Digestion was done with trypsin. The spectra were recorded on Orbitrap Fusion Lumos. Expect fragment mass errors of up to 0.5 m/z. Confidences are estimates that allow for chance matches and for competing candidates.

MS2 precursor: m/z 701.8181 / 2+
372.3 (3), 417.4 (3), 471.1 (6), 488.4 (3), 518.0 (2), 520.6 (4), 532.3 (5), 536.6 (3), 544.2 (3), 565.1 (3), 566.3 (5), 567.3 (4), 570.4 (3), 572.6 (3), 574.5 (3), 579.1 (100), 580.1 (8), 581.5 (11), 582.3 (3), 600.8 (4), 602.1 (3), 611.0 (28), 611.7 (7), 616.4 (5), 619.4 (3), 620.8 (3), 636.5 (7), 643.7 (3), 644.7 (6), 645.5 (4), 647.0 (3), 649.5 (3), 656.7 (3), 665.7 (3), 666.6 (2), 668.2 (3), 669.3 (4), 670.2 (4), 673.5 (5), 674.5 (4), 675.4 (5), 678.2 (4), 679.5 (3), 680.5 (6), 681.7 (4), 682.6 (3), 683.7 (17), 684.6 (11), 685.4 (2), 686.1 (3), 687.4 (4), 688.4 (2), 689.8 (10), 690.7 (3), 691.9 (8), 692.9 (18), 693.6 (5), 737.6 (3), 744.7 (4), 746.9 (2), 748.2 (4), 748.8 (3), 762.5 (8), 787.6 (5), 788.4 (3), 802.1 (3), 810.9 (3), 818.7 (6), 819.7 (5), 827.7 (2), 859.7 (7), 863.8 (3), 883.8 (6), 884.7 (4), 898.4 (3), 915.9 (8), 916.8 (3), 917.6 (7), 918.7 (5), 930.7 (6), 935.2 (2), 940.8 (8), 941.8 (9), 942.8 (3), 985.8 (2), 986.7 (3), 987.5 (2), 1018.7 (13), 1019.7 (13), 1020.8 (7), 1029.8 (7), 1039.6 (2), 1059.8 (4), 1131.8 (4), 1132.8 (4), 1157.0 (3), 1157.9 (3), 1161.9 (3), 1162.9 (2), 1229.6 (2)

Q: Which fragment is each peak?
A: 616.4 -> y5, 579.1 -> y10^2, 544.2 -> b5, 898.4 -> b8-NH3, 692.9 -> p-H2O^2

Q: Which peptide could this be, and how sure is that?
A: MDPEADQQAELR, high

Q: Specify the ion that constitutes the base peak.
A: Identity of m/z 579.1: y10^2 - the last 10 residues (PEADQQAELR), charge 2+.

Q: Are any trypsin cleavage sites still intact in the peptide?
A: None were missed.

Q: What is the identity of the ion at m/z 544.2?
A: For m/z 544.2, the assignment is b5: the first 5 residues (MDPEA), charge 1+.

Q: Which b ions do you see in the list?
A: b5.